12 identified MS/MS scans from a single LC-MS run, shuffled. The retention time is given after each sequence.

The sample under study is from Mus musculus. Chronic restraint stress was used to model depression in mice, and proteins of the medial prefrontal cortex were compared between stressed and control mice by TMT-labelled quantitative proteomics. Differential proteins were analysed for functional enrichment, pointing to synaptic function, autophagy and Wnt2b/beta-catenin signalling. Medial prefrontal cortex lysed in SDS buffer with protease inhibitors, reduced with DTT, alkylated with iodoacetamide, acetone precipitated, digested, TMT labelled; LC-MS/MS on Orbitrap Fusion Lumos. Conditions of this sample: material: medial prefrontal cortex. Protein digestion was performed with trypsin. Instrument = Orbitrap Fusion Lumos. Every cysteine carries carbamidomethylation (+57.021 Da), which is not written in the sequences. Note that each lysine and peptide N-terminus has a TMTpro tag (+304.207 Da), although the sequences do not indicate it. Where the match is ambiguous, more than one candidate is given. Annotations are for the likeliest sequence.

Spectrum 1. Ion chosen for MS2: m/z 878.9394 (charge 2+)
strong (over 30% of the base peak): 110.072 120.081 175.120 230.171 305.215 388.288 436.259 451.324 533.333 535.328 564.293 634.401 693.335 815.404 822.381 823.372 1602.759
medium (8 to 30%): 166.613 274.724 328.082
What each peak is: 175.120 = y1 +R | 564.293 = y5 | 693.335 = y6 +E | 822.381 = y7 +E | 436.259 = b1 +M | 535.328 = b2 +V | 634.401 = b3 +V | 120.081 = immonium F | 305.215 = cleaved tag
Shortlist:
- MVVWDEEGFQGR 99%
Eluted at 45.8 min

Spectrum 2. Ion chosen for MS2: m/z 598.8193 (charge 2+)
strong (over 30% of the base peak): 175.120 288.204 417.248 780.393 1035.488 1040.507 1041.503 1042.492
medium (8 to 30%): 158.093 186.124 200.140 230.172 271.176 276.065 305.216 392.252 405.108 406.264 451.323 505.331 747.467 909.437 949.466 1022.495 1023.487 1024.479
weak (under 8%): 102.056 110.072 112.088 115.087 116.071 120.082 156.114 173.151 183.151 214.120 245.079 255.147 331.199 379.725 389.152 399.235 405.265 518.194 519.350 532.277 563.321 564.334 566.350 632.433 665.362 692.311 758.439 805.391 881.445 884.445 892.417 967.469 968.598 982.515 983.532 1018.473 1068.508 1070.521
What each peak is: 175.120 = y1 +R | 288.204 = y2 +L | 417.248 = y3 +E | 532.277 = y4 +D | 692.311 = y5 +C | 805.391 = y6 +L | 392.252 = b1 +S | 505.331 = b2 +L | 665.362 = b3 +C | 780.393 = b4 +D | 909.437 = b5 +E | 158.093 = y1-NH3 | 271.176 = y2-NH3 | 399.235 = y3-H2O | 881.445 = a5 | 389.152 = int. LCD | 405.108 = int. CDE | 518.194 = int. LCDE | 102.056 = immonium E | 112.088 = immonium R-NH3 | 305.216 = cleaved tag
Shortlist:
- SLCDELR 99%
Eluted at 31.3 min

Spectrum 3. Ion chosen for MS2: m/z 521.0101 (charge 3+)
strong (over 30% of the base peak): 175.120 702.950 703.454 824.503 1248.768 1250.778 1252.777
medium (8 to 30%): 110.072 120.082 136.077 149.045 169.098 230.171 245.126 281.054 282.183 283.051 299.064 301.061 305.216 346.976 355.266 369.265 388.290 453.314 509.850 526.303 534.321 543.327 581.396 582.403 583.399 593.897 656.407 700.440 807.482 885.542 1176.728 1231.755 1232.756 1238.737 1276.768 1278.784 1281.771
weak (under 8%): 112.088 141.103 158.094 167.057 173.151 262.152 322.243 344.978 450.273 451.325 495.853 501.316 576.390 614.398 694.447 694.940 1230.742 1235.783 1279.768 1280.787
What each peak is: 175.120 = y1 +R | 262.152 = y2 +S | 543.327 = y5 +PAL | 656.407 = y6 +L | 824.503 = y8 +PA | 369.265 = b1^2 +K | 453.314 = b3^2 +PA | 509.850 = b4^2 +L | 593.897 = b6^2 +PA | 158.094 = y1-NH3 | 245.126 = y2-NH3 | 526.303 = y5-NH3 | 807.482 = y8-NH3 | 282.183 = int. PAL | 450.273 = int. PALPA | 112.088 = immonium R-NH3 | 305.216 = cleaved tag
Shortlist:
- KPALPALSR 99%
Eluted at 32.1 min

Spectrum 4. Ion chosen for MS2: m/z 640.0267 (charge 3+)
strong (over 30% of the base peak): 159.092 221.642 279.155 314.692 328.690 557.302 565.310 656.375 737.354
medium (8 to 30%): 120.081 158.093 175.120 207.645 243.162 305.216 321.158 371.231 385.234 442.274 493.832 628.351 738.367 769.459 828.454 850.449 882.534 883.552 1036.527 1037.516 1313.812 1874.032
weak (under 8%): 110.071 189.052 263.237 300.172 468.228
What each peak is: 175.120 = y1 +R | 565.310 = y4 +LNY | 737.354 = y6 +GD | 850.449 = y7 +L | 1036.527 = y8 +W | 442.274 = b1 +H | 221.642 = b1^2 | 557.302 = b2 +D | 279.155 = b2^2 | 656.375 = b3 +V | 328.690 = b3^2 | 769.459 = b4 +I | 385.234 = b4^2 | 882.534 = b5 +L | 158.093 = y1-NH3 | 321.158 = y2-NH3 | 300.172 = int. LW | 110.071 = immonium H | 159.092 = immonium W | 305.216 = cleaved tag
Shortlist:
- HDVILWLGDLNYR 99%
Eluted at 52.1 min

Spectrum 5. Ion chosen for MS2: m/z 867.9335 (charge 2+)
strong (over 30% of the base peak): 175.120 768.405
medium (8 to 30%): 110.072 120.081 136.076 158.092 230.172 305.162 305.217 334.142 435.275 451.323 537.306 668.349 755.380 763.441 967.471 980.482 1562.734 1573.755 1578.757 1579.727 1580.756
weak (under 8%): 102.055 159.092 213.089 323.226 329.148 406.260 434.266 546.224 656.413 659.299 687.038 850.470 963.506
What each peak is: 175.120 = y1 +R | 435.275 = y3 +IF | 768.405 = y6 +GFE | 980.482 = y8 +PD | 406.260 = b1 +T | 537.306 = b2 +M | 668.349 = b3 +M | 755.380 = b4 +S | 967.471 = b6 +PD | 158.092 = y1-NH3 | 305.162 = y2-NH3 | 213.089 = int. PD | 334.142 = int. GFE | 546.224 = int. PDGFE | 102.055 = immonium E | 120.081 = immonium F | 305.217 = cleaved tag
Shortlist:
- TMMSPDGFEIFR 99%
Eluted at 52.3 min

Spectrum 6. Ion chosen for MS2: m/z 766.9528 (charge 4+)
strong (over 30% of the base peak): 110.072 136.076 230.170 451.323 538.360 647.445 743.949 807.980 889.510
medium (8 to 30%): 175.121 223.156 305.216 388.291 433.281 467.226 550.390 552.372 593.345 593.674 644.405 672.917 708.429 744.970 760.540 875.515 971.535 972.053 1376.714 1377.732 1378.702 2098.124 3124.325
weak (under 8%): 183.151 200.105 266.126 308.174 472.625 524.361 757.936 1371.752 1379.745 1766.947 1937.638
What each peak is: 451.323 = y1 +K | 550.390 = y2 +V | 647.445 = y3 +P | 760.540 = y4 +L | 593.345 = y14^3 | 433.281 = b1 +Q | 538.360 = b4^2 +KPL | 644.405 = b6^2 +PD | 672.917 = b7^2 +G | 708.429 = b8^2 +A | 743.949 = b9^2 +A | 807.980 = b10^2 +Q | 889.510 = b11^2 +Y | 200.105 = int. AQ | 266.126 = int. AGH | 308.174 = int. GHL | 110.072 = immonium H | 136.076 = immonium Y | 305.216 = cleaved tag | 593.674 = y14^3 13C
Shortlist:
- QKPLPDGAAQYYVAGHLPVK 99%
Eluted at 38.5 min

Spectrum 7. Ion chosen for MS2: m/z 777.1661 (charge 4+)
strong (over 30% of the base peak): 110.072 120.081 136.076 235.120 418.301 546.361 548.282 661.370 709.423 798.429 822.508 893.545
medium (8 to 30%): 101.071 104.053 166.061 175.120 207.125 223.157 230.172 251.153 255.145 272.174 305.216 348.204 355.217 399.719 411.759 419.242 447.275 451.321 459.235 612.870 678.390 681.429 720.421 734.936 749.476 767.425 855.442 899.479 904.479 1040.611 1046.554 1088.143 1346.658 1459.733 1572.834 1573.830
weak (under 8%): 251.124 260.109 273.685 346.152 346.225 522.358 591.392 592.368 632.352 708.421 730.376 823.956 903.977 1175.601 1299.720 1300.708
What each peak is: 175.120 = y1 +R | 272.174 = y2 +P | 419.242 = y3 +F | 548.282 = y4 +E | 661.370 = y5 +L | 798.429 = y6 +H | 399.719 = y6^2 | 899.479 = y7 +T | 1046.554 = y8 +F | 1175.601 = y9 +E | 1346.658 = y11 +GN | 1459.733 = y12 +L | 730.376 = y12^2 | 1572.834 = y13 +L | 855.442 = y14^2 +H | 903.977 = y15^2 +P | 418.301 = b1 +L | 546.361 = b2 +Q | 709.423 = b3 +Y | 822.508 = b4 +L | 893.545 = b5 +A | 1040.611 = b6 +F | 1299.720 = b8 +MQ | 767.425 = b10^2 +PH | 823.956 = b11^2 +L | 255.145 = y2-NH3 | 681.429 = a3 | 207.125 = int. PH-CO | 223.157 = int. HL-CO | 235.120 = int. PH | 251.153 = int. HL | 260.109 = int. MQ | 348.204 = int. PHL | 632.352 = int. PHLLGN | 101.071 = immonium Q | 104.053 = immonium M | 110.072 = immonium H | 120.081 = immonium F | 136.076 = immonium Y | 305.216 = cleaved tag | 904.479 = y15^2 13C | 1573.830 = y13 13C
Shortlist:
- LQYLAFMQPHLLGNEFTHLEFPR 99%
Eluted at 57.8 min

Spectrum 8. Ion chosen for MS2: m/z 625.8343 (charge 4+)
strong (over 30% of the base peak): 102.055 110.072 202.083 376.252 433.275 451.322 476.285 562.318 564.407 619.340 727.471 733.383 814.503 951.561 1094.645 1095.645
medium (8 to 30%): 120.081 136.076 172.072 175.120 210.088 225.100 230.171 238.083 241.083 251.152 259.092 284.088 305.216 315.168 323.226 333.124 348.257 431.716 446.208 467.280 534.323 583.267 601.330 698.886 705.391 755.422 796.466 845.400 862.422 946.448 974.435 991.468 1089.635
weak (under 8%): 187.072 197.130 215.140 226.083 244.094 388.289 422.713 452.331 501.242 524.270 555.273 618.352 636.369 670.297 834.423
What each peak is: 451.322 = y1 +K | 564.407 = y2 +I | 727.471 = y3 +Y | 814.503 = y4 +S | 951.561 = y5 +H | 476.285 = y5^2 | 698.886 = y9^2 | 755.422 = y10^2 +I | 376.252 = b1 +A | 433.275 = b2 +G | 562.318 = b3 +E | 619.340 = b4 +G | 733.383 = b5 +N | 862.422 = b6 +E | 991.468 = b7 +E | 467.280 = y5-H2O^2 | 601.330 = b4-H2O | 845.400 = b6-NH3 | 974.435 = b7-NH3 | 348.257 = a1 | 534.323 = a3 | 705.391 = a5 | 172.072 = int. GN | 187.072 = int. GE | 202.083 = int. SN | 225.100 = int. HS | 226.083 = int. NE-H2O | 241.083 = int. EE-H2O | 244.094 = int. NE | 251.152 = int. IH | 259.092 = int. EE | 315.168 = int. ISN | 333.124 = int. SNM | 446.208 = int. ISNM | 102.055 = immonium E | 110.072 = immonium H | 136.076 = immonium Y | 305.216 = cleaved tag
Shortlist:
- AGEGNEEISNMIHSYIK 99%
Eluted at 48.2 min

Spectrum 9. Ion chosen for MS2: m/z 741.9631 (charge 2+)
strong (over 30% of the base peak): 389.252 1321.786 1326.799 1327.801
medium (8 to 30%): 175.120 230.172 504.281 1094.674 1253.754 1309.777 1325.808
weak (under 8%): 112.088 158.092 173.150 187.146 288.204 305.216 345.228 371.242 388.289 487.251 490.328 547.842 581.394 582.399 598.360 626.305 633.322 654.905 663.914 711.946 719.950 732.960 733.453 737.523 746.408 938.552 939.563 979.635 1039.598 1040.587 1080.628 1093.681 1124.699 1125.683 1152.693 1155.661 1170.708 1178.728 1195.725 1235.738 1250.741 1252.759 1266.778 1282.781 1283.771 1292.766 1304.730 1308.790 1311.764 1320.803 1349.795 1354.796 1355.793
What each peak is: 175.120 = y1 +R | 288.204 = y2 +I | 389.252 = y3 +T | 504.281 = y4 +D | 633.322 = y5 +E | 746.408 = y6 +L | 737.523 = b1 +K | 979.635 = b3 +LE | 1094.674 = b4 +D | 547.842 = b4^2 | 1195.725 = b5 +T | 598.360 = b5^2 | 1308.790 = b6 +I | 654.905 = b6^2 | 158.092 = y1-NH3 | 371.242 = y3-H2O | 487.251 = y4-NH3 | 732.960 = prec-H2O^2 | 733.453 = prec-NH3^2 | 112.088 = immonium R-NH3 | 305.216 = cleaved tag
Shortlist:
- KLEDTIR 99%
Eluted at 27.3 min

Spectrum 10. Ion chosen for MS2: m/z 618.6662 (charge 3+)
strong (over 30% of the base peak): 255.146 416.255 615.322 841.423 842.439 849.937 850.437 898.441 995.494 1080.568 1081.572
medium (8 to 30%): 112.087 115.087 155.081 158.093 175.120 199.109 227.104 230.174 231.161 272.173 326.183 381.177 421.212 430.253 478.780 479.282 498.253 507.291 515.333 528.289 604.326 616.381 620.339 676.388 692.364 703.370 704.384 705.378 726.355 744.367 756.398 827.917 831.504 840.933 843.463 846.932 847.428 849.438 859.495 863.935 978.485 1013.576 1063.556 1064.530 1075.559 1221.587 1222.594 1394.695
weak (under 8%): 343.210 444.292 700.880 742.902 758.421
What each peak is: 175.120 = y1 +R | 272.173 = y2 +P | 343.210 = y3 +A | 528.289 = y5 +GQ | 615.322 = y6 +S | 744.367 = y7 +E | 841.423 = y8 +P | 421.212 = y8^2 | 898.441 = y9 +G | 995.494 = y10 +P | 498.253 = y10^2 | 1221.587 = y12 +PE | 231.161 = b1^2 +R | 859.495 = b5 | 430.253 = b5^2 | 478.780 = b6^2 +P | 1013.576 = b7 +G | 507.291 = b7^2 | 620.339 = b9^2 +PE | 692.364 = b11^2 +SG | 756.398 = b12^2 +Q | 158.093 = y1-NH3 | 255.146 = y2-NH3 | 326.183 = y3-NH3 | 726.355 = y7-H2O | 515.333 = b2-NH3 | 616.381 = b3-NH3 | 831.504 = a5 | 155.081 = int. PG | 199.109 = int. TP | 227.104 = int. PE | 381.177 = int. PEPG | 112.087 = immonium R-NH3 | 479.282 = b6^2 13C | 1222.594 = y12 13C
Shortlist:
- RATPEPGPESGQAPR 99%
Eluted at 19.4 min

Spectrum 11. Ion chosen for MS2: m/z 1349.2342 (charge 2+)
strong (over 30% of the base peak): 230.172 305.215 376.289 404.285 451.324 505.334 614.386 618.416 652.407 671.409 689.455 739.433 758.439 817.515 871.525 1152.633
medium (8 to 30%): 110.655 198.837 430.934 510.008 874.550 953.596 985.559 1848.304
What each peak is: 451.324 = y1 +K | 614.386 = y2 +Y | 671.409 = y3 +G | 758.439 = y4 +S | 871.525 = y5 +I | 985.559 = y6 +N | 404.285 = b1 +V | 505.334 = b2 +T | 618.416 = b3 +I | 689.455 = b4 +A | 817.515 = b5 +Q | 1152.633 = b8 +GYD | 376.289 = a1 | 305.215 = cleaved tag
Shortlist:
- VTIAQGYDALSSMANISGYK 99%
Eluted at 57.0 min

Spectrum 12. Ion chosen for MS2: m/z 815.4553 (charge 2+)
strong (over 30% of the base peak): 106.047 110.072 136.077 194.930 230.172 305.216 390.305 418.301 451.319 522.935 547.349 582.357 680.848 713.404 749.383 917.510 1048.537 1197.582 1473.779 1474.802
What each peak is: 451.319 = y1 +K | 582.357 = y2 +M | 713.404 = y3 +M | 418.301 = b1 +L | 547.349 = b2 +E | 917.510 = b5 +NQQ | 1048.537 = b6 +M | 390.305 = a1 | 305.216 = cleaved tag
Shortlist:
- LENQQMMK 98%
Eluted at 31.9 min